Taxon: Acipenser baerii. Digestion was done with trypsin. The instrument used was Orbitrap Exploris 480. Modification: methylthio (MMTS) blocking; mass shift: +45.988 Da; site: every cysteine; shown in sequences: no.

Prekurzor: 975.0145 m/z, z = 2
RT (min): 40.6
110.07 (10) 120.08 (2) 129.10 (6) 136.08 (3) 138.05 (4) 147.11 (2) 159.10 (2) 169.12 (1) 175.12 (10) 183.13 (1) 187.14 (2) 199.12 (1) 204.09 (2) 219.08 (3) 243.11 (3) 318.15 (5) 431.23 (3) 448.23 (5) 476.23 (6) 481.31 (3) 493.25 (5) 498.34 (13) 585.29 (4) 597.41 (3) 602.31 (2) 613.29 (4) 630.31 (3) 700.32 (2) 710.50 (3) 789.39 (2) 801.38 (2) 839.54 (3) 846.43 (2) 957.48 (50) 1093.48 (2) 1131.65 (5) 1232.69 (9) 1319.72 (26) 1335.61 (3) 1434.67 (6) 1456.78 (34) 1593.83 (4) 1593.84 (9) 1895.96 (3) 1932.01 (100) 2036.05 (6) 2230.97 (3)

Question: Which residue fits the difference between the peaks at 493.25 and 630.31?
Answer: The difference is 137.06, which corresponds to histidine (H), residue mass 137.06.

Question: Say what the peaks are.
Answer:
mz,ion
175.12,y1+
498.34,y4+
597.41,y5+
710.50,y6+
839.54,y7+
1131.65,y9+
1232.69,y10+
1319.72,y11+
1456.78,y12+
1593.84,y13+
243.11,b2+
493.25,b4+
630.31,b5+
481.31,y4-NH3+
476.23,b4-NH3+
613.29,b5-NH3+
700.32,b6-NH3+
1093.48,b9-NH3+
1335.61,b11-NH3+
1434.67,b12-NH3+
110.07,immonium H
136.08,immonium Y

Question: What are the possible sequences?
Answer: QNLHHSTYEELVPLIR
Posterior probability: 99%

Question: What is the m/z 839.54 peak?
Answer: Ion y7+ is the peak at m/z 839.54: the last 7 residues (ELVPLIR), charge 1+.

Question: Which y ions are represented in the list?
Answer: y1, y4, y5, y6, y7, y9, y10, y11, y12 and y13.